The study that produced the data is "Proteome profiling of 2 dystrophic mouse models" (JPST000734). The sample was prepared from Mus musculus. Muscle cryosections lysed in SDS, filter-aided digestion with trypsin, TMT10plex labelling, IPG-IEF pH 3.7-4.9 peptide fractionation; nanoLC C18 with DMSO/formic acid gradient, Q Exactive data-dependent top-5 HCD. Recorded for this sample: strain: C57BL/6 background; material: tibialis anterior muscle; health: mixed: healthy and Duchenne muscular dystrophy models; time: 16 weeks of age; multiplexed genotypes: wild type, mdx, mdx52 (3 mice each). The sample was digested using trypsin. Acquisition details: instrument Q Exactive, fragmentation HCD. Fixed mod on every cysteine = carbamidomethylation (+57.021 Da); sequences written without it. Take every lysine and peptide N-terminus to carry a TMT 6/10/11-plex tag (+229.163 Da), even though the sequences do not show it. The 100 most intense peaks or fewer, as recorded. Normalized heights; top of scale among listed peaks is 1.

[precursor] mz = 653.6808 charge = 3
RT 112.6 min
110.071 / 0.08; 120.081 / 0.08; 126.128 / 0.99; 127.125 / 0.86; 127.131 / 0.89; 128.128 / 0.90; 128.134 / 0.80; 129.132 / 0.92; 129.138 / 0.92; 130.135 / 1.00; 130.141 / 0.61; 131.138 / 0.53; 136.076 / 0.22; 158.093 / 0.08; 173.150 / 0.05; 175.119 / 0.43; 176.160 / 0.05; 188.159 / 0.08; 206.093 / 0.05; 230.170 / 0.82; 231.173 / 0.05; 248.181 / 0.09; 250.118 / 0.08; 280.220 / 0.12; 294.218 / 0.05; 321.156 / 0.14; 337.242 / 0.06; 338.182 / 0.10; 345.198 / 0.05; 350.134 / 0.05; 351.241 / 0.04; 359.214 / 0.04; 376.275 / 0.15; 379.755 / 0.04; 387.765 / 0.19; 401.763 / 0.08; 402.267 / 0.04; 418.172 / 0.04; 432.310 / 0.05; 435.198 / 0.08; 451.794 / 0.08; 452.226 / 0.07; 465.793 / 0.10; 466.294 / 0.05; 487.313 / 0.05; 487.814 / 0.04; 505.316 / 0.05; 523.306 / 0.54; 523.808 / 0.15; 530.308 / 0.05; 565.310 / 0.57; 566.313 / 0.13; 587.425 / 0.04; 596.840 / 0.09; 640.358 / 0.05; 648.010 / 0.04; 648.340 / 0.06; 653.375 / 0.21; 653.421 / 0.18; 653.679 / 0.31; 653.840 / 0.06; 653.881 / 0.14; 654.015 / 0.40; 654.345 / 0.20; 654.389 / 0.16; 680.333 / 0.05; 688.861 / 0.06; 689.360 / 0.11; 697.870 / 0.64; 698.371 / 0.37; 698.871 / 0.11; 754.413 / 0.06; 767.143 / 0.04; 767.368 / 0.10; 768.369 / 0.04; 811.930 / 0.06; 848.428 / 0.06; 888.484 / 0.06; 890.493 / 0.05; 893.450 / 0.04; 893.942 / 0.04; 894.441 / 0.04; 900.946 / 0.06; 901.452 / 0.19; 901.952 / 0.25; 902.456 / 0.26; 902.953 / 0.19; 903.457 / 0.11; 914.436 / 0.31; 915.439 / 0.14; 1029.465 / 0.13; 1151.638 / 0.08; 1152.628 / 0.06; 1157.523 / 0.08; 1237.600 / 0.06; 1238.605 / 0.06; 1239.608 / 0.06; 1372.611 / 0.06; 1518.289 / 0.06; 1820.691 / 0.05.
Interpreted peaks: imm(F) = 120.08, tag reporter = 126.13, tag reporter = 127.13, tag reporter = 127.13, tag reporter = 128.13, tag reporter = 128.13, tag reporter = 129.13, tag reporter = 129.14, tag reporter = 130.14, tag reporter = 130.14, tag reporter = 131.14, imm(Y) = 136.08, y1-NH3 = 158.09, y1 = 175.12, cleaved tag = 230.17, cleaved tag isotope = 231.17, b1^2+ = 294.22, y2-NH3 = 321.16, y2 = 338.18, internal DFS = 350.13, b2^2+ = 351.24, b3^2+ = 401.76, b3^2+ isotope = 402.27, y3-NH3 = 435.20, y3 = 452.23, b4^2+ = 465.79, b4^2+ isotope = 466.29, b5^2+ = 523.31, b5^2+ isotope = 523.81, y4 = 565.31, y4 isotope = 566.31, b1 = 587.43, b6^2+ = 596.84, b7^2+ = 640.36, precursor-NH3^3+ = 648.01, precursor-NH3^3+ isotope = 648.34, precursor^3+ = 653.68, precursor^3+ isotope = 654.02, precursor^3+ 2nd isotope = 654.35, y5 = 680.33, b8-H2O^2+ = 688.86, b8-NH3^2+ = 689.36, b8^2+ = 697.87, b8^2+ isotope = 698.37, b8^2+ 2nd isotope = 698.87, b9^2+ = 754.41, y6 = 767.37, y6 isotope = 768.37, y7 = 914.44, y7 isotope = 915.44, y8 = 1029.47, y9 = 1157.52, y11 = 1372.61
Peptide: KNTQDFSDINYR (prob. 99%)
Chemical formula: C80[13C]8H137N21[15N]2O27 | Bonds covered: 11 of 11 | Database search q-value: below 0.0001 | Stretches of unproven order: none